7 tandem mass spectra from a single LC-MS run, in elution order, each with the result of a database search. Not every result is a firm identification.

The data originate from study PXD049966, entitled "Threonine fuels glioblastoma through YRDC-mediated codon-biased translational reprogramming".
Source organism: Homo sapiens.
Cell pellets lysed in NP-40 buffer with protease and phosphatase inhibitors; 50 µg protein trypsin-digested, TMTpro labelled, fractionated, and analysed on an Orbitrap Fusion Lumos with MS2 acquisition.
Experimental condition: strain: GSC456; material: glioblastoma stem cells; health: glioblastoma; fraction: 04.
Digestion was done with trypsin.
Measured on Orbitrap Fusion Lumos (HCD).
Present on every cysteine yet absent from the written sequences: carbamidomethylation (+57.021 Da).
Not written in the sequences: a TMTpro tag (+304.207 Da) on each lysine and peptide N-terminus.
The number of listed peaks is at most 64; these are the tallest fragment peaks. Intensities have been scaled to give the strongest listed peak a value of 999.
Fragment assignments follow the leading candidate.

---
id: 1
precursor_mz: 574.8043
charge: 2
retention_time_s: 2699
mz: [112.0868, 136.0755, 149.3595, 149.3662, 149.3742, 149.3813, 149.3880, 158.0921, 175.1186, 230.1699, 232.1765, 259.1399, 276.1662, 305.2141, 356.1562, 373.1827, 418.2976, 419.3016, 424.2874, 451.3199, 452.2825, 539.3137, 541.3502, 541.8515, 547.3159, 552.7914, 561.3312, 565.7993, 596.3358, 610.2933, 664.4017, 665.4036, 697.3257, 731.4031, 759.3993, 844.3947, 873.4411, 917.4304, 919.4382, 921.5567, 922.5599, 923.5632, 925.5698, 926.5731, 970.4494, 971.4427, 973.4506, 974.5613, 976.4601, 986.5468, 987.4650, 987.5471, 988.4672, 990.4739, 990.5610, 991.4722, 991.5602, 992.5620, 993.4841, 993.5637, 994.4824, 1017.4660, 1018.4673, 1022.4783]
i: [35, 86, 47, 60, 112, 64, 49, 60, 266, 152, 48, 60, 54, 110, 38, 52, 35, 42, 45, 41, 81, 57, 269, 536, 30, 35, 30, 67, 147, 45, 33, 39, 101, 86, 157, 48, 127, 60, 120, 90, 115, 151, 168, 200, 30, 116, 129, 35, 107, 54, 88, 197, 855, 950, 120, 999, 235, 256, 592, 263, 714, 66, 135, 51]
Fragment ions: 175.1186 (y1 +R), 276.1662 (y2 +T), 610.2933 (y5 +GYN), 697.3257 (y6 +S), 452.2825 (b1 +F), 539.3137 (b2 +S), 596.3358 (b3 +G), 759.3993 (b4 +Y), 873.4411 (b5 +N), 158.0921 (y1-NH3), 259.1399 (y2-NH3), 373.1827 (y3-NH3), 424.2874 (a1), 731.4031 (a4), 565.7993 (precursor-H2O++), 112.0868 (imm(R-NH3)), 136.0755 (imm(Y)), 305.2141 (whole tag)
Rank 1: FSGYNTR 0.85
Protein: Isoamyl acetate-hydrolyzing esterase 1 homolog (IAH1, Q2TAA2) | Species: Homo sapiens | Measured neutral mass: 1147.594 Da

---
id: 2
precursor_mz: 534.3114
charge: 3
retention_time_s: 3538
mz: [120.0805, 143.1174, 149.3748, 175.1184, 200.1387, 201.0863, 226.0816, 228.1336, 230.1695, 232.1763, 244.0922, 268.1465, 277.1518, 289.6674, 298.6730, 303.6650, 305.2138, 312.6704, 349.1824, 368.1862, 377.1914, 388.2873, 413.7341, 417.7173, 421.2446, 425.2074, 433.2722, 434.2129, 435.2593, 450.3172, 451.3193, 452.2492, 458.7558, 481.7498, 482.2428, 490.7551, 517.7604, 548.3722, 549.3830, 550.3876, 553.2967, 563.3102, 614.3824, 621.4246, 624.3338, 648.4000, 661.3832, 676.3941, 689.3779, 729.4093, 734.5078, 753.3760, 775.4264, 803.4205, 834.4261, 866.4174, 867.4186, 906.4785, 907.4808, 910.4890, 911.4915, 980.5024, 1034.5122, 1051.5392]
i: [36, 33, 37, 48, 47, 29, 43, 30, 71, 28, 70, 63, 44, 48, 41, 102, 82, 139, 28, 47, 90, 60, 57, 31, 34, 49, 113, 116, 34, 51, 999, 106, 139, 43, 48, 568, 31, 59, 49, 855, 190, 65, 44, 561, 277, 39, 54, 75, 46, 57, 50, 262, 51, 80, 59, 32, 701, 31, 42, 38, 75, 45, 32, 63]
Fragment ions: 451.3193 (y1 +K), 550.3876 (y2 +V), 621.4246 (y3 +A), 734.5078 (y4 +L), 452.2492 (b1 +M(ox)), 553.2967 (b2 +T), 624.3338 (b3 +A), 753.3760 (b4 +E), 867.4186 (b5 +N), 980.5024 (b6 +L), 1051.5392 (b7 +A), 689.3779 (b4-CH4SO), 803.4205 (b5-CH4SO), 1034.5122 (b7-NH3), 200.1387 (internal NL-CO), 201.0863 (internal AE), 226.0816 (internal EN-H2O), 228.1336 (internal NL), 244.0922 (internal EN), 305.2138 (whole tag)
Rank 1: M(ox)TAENLAVK 0.99
Protein: 3-ketoacyl-CoA thiolase, mitochondrial (ACAA2, P42765) | Species: Homo sapiens | Measured neutral mass: 1599.912 Da

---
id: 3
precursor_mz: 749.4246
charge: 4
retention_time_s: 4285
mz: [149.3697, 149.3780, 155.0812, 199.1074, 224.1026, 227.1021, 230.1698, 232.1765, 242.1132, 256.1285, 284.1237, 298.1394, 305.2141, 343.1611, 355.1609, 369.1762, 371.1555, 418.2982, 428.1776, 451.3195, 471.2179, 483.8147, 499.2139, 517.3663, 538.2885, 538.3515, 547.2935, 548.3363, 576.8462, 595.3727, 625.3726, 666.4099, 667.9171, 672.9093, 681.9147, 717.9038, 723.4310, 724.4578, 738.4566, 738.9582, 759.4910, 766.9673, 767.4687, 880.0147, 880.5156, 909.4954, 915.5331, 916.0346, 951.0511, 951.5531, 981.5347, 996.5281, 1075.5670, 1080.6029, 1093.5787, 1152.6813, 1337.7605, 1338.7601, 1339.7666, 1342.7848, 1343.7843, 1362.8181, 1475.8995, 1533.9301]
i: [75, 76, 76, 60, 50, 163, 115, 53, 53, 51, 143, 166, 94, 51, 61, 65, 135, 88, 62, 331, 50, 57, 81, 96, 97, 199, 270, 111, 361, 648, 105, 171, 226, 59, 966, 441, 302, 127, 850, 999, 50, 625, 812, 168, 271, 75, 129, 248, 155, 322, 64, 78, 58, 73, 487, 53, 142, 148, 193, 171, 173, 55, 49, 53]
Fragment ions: 451.3195 (y1 +K), 538.3515 (y2 +S), 595.3727 (y3 +G), 666.4099 (y4 +A), 723.4310 (y5 +G), 909.4954 (y7 +GE), 996.5281 (y8 +S), 1093.5787 (y9 +P), 547.2935 (y9++), 483.8147 (b4++), 548.3363 (b5++ +E), 1152.6813 (b6 +G), 576.8462 (b6++), 625.3726 (b7++ +P), 1362.8181 (b8 +L), 681.9147 (b8++), 1475.8995 (b9 +L), 738.4566 (b9++), 766.9673 (b10++ +G), 880.0147 (b12++ +PE), 915.5331 (b13++ +A), 951.0511 (b14++ +A), 1075.5670 (y9-H2O), 538.2885 (y9-H2O++), 672.9093 (b8-H2O++), 155.0812 (internal GP), 199.1074 (internal PE-CO), 224.1026 (internal PSG-H2O), 227.1021 (internal PE), 242.1132 (internal PSG), 256.1285 (internal APS), 284.1237 (internal EGP), 298.1394 (internal PEA), 355.1609 (internal AEGP), 369.1762 (internal PEAA), 371.1555 (internal PSGE), 428.1776 (internal PSGEG), 499.2139 (internal PSGEGA), 305.2141 (whole tag), 738.9582 (b9++ iso1), 767.4687 (b10++ iso1), 880.5156 (b12++ iso1), 916.0346 (b13++ iso1), 951.5531 (b14++ iso1)
Rank 1: KASAEGPLLGPEAAPSGEGAGSK at M+1 0.99
Protein: Protein cholesin (CHLSN, Q9BRJ6) | Species: Homo sapiens | Measured neutral mass: 2993.669 Da (M+1 peak)

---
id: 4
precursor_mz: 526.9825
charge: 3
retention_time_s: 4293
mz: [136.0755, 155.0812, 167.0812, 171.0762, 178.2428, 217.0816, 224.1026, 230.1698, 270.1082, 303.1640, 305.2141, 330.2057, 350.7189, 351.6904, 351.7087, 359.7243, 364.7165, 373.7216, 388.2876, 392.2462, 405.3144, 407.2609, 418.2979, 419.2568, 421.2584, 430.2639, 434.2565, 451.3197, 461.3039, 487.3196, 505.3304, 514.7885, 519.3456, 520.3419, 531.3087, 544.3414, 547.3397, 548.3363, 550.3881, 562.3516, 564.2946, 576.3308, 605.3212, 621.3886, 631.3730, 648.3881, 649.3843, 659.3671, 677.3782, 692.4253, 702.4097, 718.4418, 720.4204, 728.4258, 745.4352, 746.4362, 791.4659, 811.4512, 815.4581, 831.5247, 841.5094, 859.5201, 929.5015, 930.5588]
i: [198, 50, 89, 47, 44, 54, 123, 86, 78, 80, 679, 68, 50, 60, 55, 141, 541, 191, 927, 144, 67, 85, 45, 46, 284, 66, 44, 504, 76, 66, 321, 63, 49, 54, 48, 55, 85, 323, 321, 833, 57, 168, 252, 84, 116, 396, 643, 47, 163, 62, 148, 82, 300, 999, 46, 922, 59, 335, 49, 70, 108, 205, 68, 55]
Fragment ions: 451.3197 (y1 +K), 548.3363 (y2 +D(-h2o)), 649.3843 (y3 +T), 720.4204 (y4 +A), 392.2462 (b1 +S), 505.3304 (b2 +L), 562.3516 (b3 +G), 746.4362 (b5 +PS), 859.5201 (b6 +L), 930.5588 (b7 +A), 531.3087 (y2-NH3), 631.3730 (y3-H2O), 702.4097 (y4-H2O), 351.7087 (y4-H2O++), 487.3196 (b2-H2O), 544.3414 (b3-H2O), 728.4258 (b5-H2O), 841.5094 (b6-H2O), 718.4418 (a5), 831.5247 (a6), 155.0812 (internal GP), 270.1082 (internal ATD(-h2o)), 305.2141 (whole tag)
Rank 1: SLGPSLATD(-h2o)K 0.85
Protein: Thioredoxin-related transmembrane protein 1 (TMX1, Q9H3N1) | Species: Homo sapiens | Measured neutral mass: 1577.926 Da

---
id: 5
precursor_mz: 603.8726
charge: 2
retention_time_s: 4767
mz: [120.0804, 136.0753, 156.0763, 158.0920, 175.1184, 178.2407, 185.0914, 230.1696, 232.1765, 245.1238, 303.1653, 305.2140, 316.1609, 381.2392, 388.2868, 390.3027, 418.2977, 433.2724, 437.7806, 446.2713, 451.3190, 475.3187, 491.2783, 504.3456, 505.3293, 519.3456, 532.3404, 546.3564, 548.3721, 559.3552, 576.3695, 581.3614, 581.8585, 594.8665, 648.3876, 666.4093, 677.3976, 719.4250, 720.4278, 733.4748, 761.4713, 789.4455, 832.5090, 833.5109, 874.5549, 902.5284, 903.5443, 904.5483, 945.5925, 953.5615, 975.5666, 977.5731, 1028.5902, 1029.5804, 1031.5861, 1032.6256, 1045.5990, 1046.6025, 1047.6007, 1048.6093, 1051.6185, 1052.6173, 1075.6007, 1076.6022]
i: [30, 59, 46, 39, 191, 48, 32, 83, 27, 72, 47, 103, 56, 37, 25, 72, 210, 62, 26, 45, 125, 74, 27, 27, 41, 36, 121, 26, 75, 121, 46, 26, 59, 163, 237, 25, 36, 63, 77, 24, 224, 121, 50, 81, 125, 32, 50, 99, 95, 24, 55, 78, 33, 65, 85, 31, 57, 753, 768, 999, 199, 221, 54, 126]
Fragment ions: 175.1184 (y1 +R), 446.2713 (y4 +IAS), 559.3552 (y5 +I), 789.4455 (y7 +TE), 418.2977 (b1 +L), 519.3456 (b2 +T), 648.3876 (b3 +E), 761.4713 (b4 +I), 874.5549 (b5 +I), 945.5925 (b6 +A), 1032.6256 (b7 +S), 158.0920 (y1-NH3), 245.1238 (y2-NH3), 316.1609 (y3-NH3), 390.3027 (a1), 733.4748 (a4), 594.8665 (precursor-H2O++), 305.2140 (whole tag)
Rank 1: LTEIIASR 0.99
Protein: Annexin A5 (ANXA5, P08758) | Species: Homo sapiens | Measured neutral mass: 1205.731 Da

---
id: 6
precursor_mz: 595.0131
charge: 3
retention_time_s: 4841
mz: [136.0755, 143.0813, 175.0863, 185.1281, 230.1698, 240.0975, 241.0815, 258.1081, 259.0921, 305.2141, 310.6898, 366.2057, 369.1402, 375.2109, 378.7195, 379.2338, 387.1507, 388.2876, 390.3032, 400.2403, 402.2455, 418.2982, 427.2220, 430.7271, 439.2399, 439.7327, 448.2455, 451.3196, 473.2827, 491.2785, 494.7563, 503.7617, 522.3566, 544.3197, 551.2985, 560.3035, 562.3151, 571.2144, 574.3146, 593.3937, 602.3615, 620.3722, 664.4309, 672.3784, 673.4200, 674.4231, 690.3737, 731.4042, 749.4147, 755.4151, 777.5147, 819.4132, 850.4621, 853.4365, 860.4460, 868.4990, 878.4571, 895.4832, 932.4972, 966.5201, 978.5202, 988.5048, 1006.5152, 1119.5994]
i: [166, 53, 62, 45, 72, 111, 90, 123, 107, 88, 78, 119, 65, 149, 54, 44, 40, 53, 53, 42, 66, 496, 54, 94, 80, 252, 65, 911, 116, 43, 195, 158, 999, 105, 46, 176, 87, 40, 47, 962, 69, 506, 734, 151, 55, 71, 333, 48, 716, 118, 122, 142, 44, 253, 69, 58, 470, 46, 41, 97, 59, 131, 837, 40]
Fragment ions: 451.3196 (y1 +K), 522.3566 (y2 +A), 593.3937 (y3 +A), 664.4309 (y4 +A), 777.5147 (y5 +L), 418.2982 (b1 +L), 620.3722 (b2 +W(ox)), 749.4147 (b3 +E), 878.4571 (b4 +E), 1006.5152 (b5 +Q), 1119.5994 (b6 +L), 602.3615 (b2-H2O), 731.4042 (b3-H2O), 860.4460 (b4-H2O), 988.5048 (b5-H2O), 390.3032 (a1), 850.4621 (a4), 978.5202 (a5), 143.0813 (internal AA), 185.1281 (internal LA), 240.0975 (internal EQ-H2O), 241.0815 (internal EE-H2O), 258.1081 (internal EQ), 259.0921 (internal EE), 369.1402 (internal EEQ-H2O), 387.1507 (internal EEQ), 305.2141 (whole tag)
Rank 1: LW(ox)EEQLAAAK 0.90
Protein: Glucosidase 2 subunit beta (PRKCSH, P14314) | Species: Homo sapiens | Measured neutral mass: 1782.017 Da

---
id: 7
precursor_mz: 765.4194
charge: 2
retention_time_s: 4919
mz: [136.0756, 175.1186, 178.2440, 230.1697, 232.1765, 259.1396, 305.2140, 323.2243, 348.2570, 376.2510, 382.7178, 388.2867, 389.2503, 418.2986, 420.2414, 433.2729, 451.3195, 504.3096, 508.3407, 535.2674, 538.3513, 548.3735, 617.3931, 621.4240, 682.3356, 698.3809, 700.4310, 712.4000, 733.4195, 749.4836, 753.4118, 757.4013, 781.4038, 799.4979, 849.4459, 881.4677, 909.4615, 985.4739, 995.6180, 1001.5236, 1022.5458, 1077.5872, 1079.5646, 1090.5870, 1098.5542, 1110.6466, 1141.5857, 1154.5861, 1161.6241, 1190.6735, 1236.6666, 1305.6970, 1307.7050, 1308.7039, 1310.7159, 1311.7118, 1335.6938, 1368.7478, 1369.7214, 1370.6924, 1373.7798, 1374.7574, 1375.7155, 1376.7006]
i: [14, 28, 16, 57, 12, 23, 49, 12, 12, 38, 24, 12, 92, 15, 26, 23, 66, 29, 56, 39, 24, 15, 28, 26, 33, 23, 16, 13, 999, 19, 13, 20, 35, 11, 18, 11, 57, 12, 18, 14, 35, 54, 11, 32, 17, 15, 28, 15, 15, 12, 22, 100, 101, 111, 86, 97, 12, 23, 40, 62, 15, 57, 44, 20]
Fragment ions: 175.1186 (y1 +R), 389.2503 (y3 +IT), 1154.5861 (y10), 376.2510 (b1 +A), 433.2729 (b2 +G), 504.3096 (b3 +A), 617.3931 (b4 +L), 1141.5857 (b8), 259.1396 (y2-NH3), 849.4459 (y7-CH4SO), 1090.5870 (y10-CH4SO), 700.4310 (b5-CH4SO), 799.4979 (b6-CH4SO), 1077.5872 (b8-CH4SO), 1190.6735 (b9-CH4SO), 1236.6666 (b9-H2O), 348.2570 (a1), 733.4195 (precursor-CH4SO++), 136.0756 (imm(Y)), 305.2140 (whole tag)
Rank 1: AGALM(ox)VYDITR 0.70
Measured neutral mass: 1528.824 Da